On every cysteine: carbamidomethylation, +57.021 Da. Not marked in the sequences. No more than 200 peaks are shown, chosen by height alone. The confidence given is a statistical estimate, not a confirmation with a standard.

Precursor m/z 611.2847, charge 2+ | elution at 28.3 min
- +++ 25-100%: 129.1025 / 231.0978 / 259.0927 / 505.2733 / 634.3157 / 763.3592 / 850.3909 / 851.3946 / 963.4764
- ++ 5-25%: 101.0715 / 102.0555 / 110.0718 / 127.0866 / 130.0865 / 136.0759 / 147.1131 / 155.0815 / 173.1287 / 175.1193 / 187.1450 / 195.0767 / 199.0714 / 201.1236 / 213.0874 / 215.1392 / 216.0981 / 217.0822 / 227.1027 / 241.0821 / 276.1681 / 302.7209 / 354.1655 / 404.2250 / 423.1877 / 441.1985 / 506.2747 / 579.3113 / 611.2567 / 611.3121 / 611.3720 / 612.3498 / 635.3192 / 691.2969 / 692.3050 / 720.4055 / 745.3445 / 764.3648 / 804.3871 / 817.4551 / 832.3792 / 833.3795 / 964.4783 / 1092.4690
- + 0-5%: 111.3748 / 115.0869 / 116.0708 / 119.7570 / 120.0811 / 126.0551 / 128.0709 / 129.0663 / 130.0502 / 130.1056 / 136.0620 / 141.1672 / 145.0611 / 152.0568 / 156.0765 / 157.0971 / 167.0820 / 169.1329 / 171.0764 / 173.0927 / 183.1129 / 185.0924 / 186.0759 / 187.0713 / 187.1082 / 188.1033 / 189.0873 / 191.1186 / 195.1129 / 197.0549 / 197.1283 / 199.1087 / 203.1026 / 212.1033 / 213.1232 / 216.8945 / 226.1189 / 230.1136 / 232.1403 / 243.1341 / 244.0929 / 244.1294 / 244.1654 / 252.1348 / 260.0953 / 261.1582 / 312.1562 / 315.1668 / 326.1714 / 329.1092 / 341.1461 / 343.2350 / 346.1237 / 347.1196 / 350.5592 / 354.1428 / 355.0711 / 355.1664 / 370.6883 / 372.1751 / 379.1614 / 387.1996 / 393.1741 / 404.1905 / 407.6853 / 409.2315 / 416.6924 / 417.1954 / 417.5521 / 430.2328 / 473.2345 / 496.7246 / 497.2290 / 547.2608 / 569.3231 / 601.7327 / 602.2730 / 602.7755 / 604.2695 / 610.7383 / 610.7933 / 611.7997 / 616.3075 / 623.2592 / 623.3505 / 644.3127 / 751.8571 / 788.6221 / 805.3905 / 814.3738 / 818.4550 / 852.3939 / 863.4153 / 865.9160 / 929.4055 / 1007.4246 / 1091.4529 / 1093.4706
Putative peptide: EELSQ(deam)ETQTR
Confidence in the match: high
Mods: deamidation on Q5; Molecular formula: C48H80N14O23; Theoretical neutral mass: 1220.5521 Da; Share of listed intensity explained: 59%; Bonds covered: 8 of 9; Protein: Envoplakin (EVPL, Q92817); Residues: 1669-1678; Taxon: Homo sapiens; Neutral mass: 1220.555 Da
Matched peaks:
* 175.1193 = y1 +R
* 276.1681 = y2 +T
* 404.2250 = y3 +Q
* 505.2733 = y4 +T
* 634.3157 = y5 +E
* 763.3592 = y6 +Q(deam)
* 850.3909 = y7 +S
* 963.4764 = y8 +L
* 259.0927 = b2 +EE
* 372.1751 = b3 +L
* 387.1996 = y3-NH3
* 616.3075 = y5-H2O
* 745.3445 = y6-H2O
* 832.3792 = y7-H2O
* 416.6924 = y7-H2O++
* 473.2345 = y8-H2O++
* 241.0821 = b2-H2O
* 354.1655 = b3-H2O
* 441.1985 = b4-H2O
* 102.0555 = a1
* 231.0978 = a2
* 602.2730 = precursor-H2O++
* 173.1287 = internal-LS-CO
* 183.1129 = internal-LS-H2O
* 189.0873 = internal-SQ(deam)-CO
* 199.0714 = internal-SQ(deam)-H2O
* 201.1236 = internal-LS
* 212.1033 = internal-TQ-H2O
* 215.1392 = internal-EL-CO
* 217.0822 = internal-SQ(deam)
* 230.1136 = internal-TQ
* 243.1341 = internal-EL
* 346.1237 = internal-SQ(deam)E
* 101.0715 = Q immonium
* 260.0953 = b2 iso1
* 355.1664 = b3-H2O iso1
* 417.1954 = y7-H2O++ iso1
* 506.2747 = y4 iso1
* 602.7755 = precursor-H2O++ iso1
* 635.3192 = y5 iso1
* 764.3648 = y6 iso1
* 833.3795 = y7-H2O iso1
* 851.3946 = y7 iso1
* 852.3939 = y7 iso2
* 964.4783 = y8 iso1

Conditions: Organism of origin: Homo sapiens. The sample: material: saliva; clinical group: healthy; fraction: 1. Peptides were generated by digestion with trypsin. Precursor fragmentation: HCD.